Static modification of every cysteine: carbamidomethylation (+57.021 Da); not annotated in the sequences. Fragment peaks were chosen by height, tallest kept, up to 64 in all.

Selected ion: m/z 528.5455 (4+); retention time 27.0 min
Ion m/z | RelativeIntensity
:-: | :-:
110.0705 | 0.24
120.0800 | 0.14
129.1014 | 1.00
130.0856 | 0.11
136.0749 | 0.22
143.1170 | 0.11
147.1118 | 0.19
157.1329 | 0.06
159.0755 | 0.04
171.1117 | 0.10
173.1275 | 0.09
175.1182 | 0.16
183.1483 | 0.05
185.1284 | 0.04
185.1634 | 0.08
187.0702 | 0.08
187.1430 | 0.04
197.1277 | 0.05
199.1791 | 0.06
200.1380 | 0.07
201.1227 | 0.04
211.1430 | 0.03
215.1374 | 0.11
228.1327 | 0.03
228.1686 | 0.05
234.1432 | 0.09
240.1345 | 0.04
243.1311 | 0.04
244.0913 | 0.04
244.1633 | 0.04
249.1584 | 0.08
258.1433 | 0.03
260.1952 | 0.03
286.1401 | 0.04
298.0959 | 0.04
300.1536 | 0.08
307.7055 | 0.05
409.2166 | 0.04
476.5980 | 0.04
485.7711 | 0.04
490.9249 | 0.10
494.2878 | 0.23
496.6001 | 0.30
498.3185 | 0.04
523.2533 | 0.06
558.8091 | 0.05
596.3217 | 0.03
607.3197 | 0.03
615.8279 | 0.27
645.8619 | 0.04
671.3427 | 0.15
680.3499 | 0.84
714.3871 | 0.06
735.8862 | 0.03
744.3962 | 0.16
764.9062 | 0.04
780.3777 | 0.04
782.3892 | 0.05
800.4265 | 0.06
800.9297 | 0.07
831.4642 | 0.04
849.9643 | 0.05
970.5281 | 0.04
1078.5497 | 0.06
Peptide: LGELVATHVIPRPHTDVEK [0.99]
Chemical formula: C94H155N27O28
Error: -0.3 ppm
Intensity explained: 38%
Backbone bonds with an ion: 10 of 18
Neutral mass: 2110.153 Da
Order taken from the database: L1-G2, P11-E18
Explained peaks: immonium H = 110.0705; y1-H2O = 129.1014; y1-NH3 = 130.0856; a2 = 143.1170; y1 = 147.1118; b2 = 171.1117; y2-H2O = 258.1433; b3 = 300.1536; int. VATH = 409.2166; y12+++ = 476.5980; b5-H2O = 494.2878; y10++ = 596.3217; y11++ = 645.8619; y12++ = 714.3871; y13++ = 764.9062; y14++ = 800.4265; y14++ iso1 = 800.9297; y15++ = 849.9643; y9 = 1078.5497

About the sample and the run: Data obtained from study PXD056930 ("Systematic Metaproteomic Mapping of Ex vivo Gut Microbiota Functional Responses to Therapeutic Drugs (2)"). Recorded for this sample: organism: human gut metagenome; material: feces (ex vivo cultured gut microbiota). Protease: trypsin. Mass spectrometer: Orbitrap Exploris 480. Fragmentation method: HCD.